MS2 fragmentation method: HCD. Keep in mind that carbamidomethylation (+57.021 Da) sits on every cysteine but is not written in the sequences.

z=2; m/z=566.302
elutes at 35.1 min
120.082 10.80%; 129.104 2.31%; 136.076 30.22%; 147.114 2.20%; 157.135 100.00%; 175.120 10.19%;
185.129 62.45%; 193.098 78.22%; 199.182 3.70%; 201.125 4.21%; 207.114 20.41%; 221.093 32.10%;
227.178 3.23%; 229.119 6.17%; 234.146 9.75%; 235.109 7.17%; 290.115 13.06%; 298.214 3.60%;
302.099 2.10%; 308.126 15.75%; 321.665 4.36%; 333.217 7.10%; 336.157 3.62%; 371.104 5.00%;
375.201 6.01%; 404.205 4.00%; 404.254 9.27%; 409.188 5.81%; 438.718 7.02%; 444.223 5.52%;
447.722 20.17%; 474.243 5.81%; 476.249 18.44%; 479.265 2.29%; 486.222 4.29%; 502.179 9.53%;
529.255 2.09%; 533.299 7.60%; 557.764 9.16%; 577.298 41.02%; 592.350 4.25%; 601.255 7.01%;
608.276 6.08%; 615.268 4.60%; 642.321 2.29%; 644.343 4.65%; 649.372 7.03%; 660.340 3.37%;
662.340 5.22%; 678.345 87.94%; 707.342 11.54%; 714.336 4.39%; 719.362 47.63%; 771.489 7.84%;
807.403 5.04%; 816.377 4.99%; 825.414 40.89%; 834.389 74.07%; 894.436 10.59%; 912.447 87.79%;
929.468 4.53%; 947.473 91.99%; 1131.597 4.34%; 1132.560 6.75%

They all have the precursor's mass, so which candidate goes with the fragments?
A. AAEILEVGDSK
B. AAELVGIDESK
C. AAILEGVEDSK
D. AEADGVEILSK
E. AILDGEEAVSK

AILDGEEAVSK, choice E. The b and y ion matches total 2 for A, 2 for B, 3 for C, 2 for D and 12 for E.

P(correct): 99%
Ions assigned: y1+ 147.114, y2+ 234.146, y3+ 333.217, y4+ 404.254, y5+ 533.299, y6+ 662.340, y7+ 719.362, y8+ 834.389, y9+ 947.473, y9++ 474.243, b2+ 185.129, b3+ 298.214, y1-H2O+ 129.104, y8-H2O+ 816.377, y8-NH3++ 409.188, y9-H2O+ 929.468, a2+ 157.135, precursor+ 1131.597, internal DGE 302.099